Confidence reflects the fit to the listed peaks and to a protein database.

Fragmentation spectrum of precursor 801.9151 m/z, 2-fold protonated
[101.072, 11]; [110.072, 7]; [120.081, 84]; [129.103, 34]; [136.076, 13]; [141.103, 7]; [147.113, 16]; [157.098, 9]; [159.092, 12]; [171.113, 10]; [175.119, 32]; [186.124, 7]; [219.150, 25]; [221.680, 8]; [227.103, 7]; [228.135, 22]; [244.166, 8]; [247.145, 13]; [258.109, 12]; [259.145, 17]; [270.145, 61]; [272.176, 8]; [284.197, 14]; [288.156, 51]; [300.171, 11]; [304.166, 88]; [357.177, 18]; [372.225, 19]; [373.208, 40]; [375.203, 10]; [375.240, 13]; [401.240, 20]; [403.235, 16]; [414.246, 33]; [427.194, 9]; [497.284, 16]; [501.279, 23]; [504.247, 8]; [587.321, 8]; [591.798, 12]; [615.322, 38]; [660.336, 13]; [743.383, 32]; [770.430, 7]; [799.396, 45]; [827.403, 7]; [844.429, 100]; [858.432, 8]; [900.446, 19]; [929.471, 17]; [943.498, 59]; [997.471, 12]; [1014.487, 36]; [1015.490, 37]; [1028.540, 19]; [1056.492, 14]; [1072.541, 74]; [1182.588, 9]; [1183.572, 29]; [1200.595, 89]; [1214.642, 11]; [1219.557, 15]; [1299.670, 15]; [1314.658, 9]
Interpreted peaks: 175.12 (y1), 414.25 (y4), 501.28 (y5), 615.32 (y6), 743.38 (y7), 844.43 (y8), 943.50 (y9), 1072.54 (y10), 1200.60 (y11), 1299.67 (y12), 157.10 (b2), 304.17 (b3), 403.24 (b4), 660.34 (b6), 827.40 (y8-NH3), 1182.59 (y11-H2O), 1183.57 (y11-NH3), 591.80 (y11-H2O^2), 129.10 (a2), 375.24 (a4), 219.15 (internal-VF-CO), 228.14 (internal-VQ), 247.15 (internal-VF), 258.11 (internal-QE), 357.18 (internal-VQE), 375.20 (internal-FVQ), 427.19 (internal-QNSP), 504.25 (internal-FVQE), 101.07 (imm. Q), 120.08 (imm. F)
Peptide call: GVFVQEVTQNSPAAR (99%)
Theoretical neutral mass: 1601.8162 Da | Mass error: -0.3 ppm | Matched intensity: 61% | Backbone bonds with an ion: 11 of 14 | Protein match: Neuroblast differentiation-associated protein AHNAK (AHNAK, Q09666) | Taxon: Homo sapiens | Neutral mass: 1601.816 Da | Order taken from the database: G1-V2, P12-A14
Probably mixed in: SSILWNTPNSQPEK, 2+, precursor 800.90. Ions: 147.11 (y1), 288.16 (b3), 373.21 (y3), 401.24 (b4), 587.32 (b5), 799.40 (y7), 900.45 (y8), 1014.49 (y9)

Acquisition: Sample origin: Homo sapiens. Sample details: material: bladder tissue; method: LC-MS/MS, Q Exactive HF. The peptide ions were fragmented by HCD.